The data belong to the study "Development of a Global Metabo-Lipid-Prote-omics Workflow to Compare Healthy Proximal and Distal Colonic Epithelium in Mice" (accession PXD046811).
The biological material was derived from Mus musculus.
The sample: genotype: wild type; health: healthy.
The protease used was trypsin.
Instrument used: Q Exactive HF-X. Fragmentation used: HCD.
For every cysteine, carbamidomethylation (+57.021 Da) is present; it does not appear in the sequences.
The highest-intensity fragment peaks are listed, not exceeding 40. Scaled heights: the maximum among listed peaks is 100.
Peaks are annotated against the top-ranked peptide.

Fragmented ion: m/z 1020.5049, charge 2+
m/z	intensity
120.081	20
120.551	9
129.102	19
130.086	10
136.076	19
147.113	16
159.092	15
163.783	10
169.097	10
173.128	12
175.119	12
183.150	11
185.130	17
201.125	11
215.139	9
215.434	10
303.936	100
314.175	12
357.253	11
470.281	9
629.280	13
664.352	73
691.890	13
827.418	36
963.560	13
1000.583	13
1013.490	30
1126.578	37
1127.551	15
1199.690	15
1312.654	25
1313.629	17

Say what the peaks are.
y1 147.113 | y5 664.352 | y6 827.418 | y7 1013.490 | y8 1126.578 | y9 1312.654 | b2 185.130 | b3 314.175 | b6 629.280 | y1-H2O 129.102 | y1-NH3 130.086 | imm(F) 120.081 | imm(Y) 136.076 | imm(W) 159.092

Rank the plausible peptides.
LAEEADVWLWYPCFIK (confidence 99%)

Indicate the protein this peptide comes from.
2'-5'-oligoadenylate synthase 1A (Oas1a, P11928), residues 321 to 336.